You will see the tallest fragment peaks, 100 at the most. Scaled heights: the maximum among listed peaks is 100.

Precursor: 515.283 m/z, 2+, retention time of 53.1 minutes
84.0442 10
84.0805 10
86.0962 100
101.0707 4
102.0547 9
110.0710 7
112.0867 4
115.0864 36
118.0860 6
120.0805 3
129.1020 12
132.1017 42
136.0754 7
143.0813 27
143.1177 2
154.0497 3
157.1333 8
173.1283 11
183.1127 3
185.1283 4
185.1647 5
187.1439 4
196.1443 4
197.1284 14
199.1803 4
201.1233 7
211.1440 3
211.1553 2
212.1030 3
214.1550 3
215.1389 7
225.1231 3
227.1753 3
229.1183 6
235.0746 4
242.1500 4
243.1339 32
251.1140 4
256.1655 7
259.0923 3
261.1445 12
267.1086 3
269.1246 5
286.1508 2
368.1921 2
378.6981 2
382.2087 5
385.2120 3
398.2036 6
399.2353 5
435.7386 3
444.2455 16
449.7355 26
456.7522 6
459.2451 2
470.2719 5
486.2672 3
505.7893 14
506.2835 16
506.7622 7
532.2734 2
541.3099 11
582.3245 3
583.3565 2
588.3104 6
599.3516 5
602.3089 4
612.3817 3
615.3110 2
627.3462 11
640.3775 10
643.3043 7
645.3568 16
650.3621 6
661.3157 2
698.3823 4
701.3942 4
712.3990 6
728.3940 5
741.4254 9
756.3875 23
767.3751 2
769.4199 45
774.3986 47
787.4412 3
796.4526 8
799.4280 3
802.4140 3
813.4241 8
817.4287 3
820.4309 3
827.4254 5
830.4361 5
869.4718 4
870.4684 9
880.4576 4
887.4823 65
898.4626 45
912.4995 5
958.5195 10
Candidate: AALERVEEL 99%
Mods: none; Chemical formula: C44H76N12O16; Explained intensity: 68%; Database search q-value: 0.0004; From protein: Formin-like protein 2 (FMNL2, Q96PY5); Protein positions: 390-398; Protein's organism: Homo sapiens; Order taken from the database: none
Explained peaks: [(86.10, "imm(L/I)"), (887.48, "y7"), (774.40, "y6"), (769.42, "b7"), (898.46, "b8"), (132.10, "y1"), (115.09, "a2"), (243.13, "y2-H2O"), (143.08, "b2"), (449.74, "b8++"), (756.39, "y6-H2O"), (645.36, "y5"), (444.25, "y7++"), (261.14, "y2"), (541.31, "b5"), (627.35, "y5-H2O"), (84.04, "imm(E-H2O)"), (640.38, "b6"), (958.52, "y8"), (102.05, "imm(E)"), (870.47, "a8"), (741.43, "a7"), (157.13, "int AL-CO"), (256.17, "b3"), (201.12, "int VE-CO"), (229.12, "int VE"), (470.27, "int ALER"), (399.24, "int LER"), (112.09, "imm(R-NH3)"), (869.47, "y7-H2O"), (185.13, "int AL"), (880.46, "b8-H2O"), (385.21, "b4"), (612.38, "a6"), (259.09, "int EE"), (378.70, "y6-H2O++"), (286.15, "int ER")]

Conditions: organism=Homo sapiens. Sample details: run type: fraction series; strain: SK-N-MC expressing HLA-A*02:01; material: cells; health: Ewing sarcoma; treatment: interferon gamma; dose: 100 IU/mL; time: 24 h; extract: HLA class I peptides (bb7.2 immunoprecipitation); fraction: 8. Prep note: protease digestion skipped. Peptides were fragmented with HCD and the spectra were recorded on Orbitrap Fusion.